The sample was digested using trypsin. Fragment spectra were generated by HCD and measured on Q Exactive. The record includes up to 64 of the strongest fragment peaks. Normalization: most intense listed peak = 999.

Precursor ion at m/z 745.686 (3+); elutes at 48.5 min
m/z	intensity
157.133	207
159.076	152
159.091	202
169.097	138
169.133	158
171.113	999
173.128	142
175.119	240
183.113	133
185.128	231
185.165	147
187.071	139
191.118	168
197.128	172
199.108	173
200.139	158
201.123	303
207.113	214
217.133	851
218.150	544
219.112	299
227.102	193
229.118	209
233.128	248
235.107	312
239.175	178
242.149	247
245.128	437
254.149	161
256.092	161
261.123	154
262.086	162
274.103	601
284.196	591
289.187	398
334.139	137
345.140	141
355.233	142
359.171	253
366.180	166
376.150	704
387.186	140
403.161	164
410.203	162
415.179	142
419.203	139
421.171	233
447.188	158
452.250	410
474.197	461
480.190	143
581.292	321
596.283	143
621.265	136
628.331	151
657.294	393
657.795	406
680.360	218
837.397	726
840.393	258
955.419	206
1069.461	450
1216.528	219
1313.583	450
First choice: AVLASDAFFPFNDC[+57.0215]VEYAAK
Probability: 0.99
Other possibilities: none
PTMs: carbamidomethylation on C14
Calculated mass: 2234.0354 Da
Intensity explained: 51%
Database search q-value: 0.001
Precursor neutral mass: 2234.036 Da
Order taken from the database: A1-V2, S5-A7, A19-K20
Labelled peaks: 171.113: b2, 200.139: y2-H2O, 201.123: y2-NH3, 218.150: y2, 256.092: int ASD-H2O, 274.103: int ASD, 284.196: b3, 289.187: y3, 334.139: int DAF, 345.140: int ASDA, 355.233: b4, 359.171: int PFN, 366.180: int AFF, 387.186: int LASD, 421.171: int SDAF, 452.250: y4, 474.197: int PFND, 581.292: y5, 628.331: b7, 657.294: y11++, 657.795: y11++ isotope, 680.360: y6, 840.393: y7, 955.419: y8, 1069.461: y9, 1216.528: y10, 1313.583: y11